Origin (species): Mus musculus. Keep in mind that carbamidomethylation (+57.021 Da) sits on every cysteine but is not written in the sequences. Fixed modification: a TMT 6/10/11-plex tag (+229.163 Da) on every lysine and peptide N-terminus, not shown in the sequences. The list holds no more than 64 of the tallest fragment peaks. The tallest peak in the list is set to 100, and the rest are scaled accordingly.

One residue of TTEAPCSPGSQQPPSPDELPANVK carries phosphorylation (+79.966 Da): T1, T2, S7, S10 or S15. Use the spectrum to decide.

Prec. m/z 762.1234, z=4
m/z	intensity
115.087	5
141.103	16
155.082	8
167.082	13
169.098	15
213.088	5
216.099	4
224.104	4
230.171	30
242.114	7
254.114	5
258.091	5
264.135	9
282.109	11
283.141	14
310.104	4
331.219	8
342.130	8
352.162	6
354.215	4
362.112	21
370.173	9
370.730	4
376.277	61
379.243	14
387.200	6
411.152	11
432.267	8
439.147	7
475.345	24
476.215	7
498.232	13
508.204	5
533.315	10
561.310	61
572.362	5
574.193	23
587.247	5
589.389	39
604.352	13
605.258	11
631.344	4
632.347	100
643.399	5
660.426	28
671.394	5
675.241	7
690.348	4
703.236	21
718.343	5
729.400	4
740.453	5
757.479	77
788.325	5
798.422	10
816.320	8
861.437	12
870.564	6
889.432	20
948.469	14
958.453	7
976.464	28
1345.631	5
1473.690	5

The peptide is TTEAPCSPGSQQPPS(ph)PDELPANVK, with the modification on S15. Evidence: b11 at 1345.631 and b12 at 1473.690. Fits S15. Does not fit S10. The observation of b7 at 976.464, b11 at 1345.631 and b12 at 1473.690 is consistent with S15 and inconsistent with S7. The signal assigned to b3 at 561.310, b4 at 632.347 and b7 at 976.464 is compatible with S15 and not with T2.

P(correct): 0.95
Peak annotations: 141.103 -> internal AP-CO; 155.082 -> internal PG; 169.098 -> internal AP; 213.088 -> internal PD; 216.099 -> internal SQ; 224.104 -> internal SPG-H2O; 230.171 -> tag ion; 242.114 -> internal SPG; 258.091 -> internal PC; 283.141 -> internal PAN; 331.219 -> b1; 342.130 -> internal PDE; 362.112 -> internal PPS(ph); 370.173 -> internal PGSQ; 370.730 -> y5-NH3++; 376.277 -> y1; 379.243 -> y5++; 432.267 -> b2; 475.345 -> y2; 498.232 -> internal PGSQQ; 533.315 -> a3; 561.310 -> b3; 572.362 -> y3-NH3; 574.193 -> internal PPS(ph)PD; 589.389 -> y3; 604.352 -> a4; 632.347 -> b4; 643.399 -> y4-NH3; 660.426 -> y4; 703.236 -> internal PPS(ph)PDE; 729.400 -> b5; 740.453 -> y5-NH3; 757.479 -> y5; 861.437 -> a6; 870.564 -> y6; 889.432 -> b6; 948.469 -> a7; 976.464 -> b7; 1345.631 -> b11; 1473.690 -> b12